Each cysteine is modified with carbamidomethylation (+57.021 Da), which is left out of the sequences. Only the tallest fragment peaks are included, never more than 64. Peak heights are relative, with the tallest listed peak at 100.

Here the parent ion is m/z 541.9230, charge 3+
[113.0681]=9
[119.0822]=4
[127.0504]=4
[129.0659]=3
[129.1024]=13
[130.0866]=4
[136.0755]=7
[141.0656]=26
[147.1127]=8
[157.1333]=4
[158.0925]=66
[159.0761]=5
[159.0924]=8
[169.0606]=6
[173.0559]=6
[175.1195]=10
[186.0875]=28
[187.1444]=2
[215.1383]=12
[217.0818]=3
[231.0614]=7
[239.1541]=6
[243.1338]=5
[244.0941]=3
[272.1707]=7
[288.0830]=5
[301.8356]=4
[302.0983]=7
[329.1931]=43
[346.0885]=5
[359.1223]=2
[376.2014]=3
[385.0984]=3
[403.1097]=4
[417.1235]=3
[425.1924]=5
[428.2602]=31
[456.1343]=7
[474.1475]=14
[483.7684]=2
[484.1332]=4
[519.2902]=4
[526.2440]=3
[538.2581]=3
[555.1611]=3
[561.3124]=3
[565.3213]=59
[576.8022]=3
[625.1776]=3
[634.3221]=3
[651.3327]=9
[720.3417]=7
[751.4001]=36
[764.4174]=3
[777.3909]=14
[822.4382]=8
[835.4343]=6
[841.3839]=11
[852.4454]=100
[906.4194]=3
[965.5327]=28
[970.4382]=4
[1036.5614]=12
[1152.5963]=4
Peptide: NAGDDDAITWHVGPR 0.99
Modifications: none
Chemical formula: C69H102N22O24
Theoretical neutral mass: 1622.7437 Da
Explained intensity: 70%
Bond coverage: 10 of 14
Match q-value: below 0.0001
Measured neutral mass: 1622.747 Da
Residues the ladder does not order: N1-A2, G3-D6
Explained peaks: 129.0659 internal AG, 158.0925 a(2), 159.0924 Imm-W, 169.0606 b(2)-NH3, 173.0559 internal GD, 175.1195 y(1), 186.0875 b(2), 187.1444 internal IT-CO, 215.1383 internal IT, 231.0614 internal DD, 244.0941 internal AGD, 272.1707 y(2), 288.0830 internal GDD, 302.0983 internal DDA, 329.1931 y(3), 346.0885 internal DDD, 359.1223 internal AGDD, 376.2014 y(6)^2, 403.1097 internal GDDD, 417.1235 internal DDDA, 425.1924 internal TWH, 428.2602 y(4), 456.1343 b(5)-NH3, 565.3213 y(5), 751.4001 y(6), 852.4454 y(7), 965.5327 y(8), 1036.5614 y(9)

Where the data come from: The sample was prepared from Sordaria macrospora. Sample conditions: strain: R19027 (wild type); genotype: wild type; genome: PRJNA391581; material: mycelium; time: 7 days; medium: BMM liquid medium; method: trypsin digestion, pH 8. The proteins had been digested by trypsin.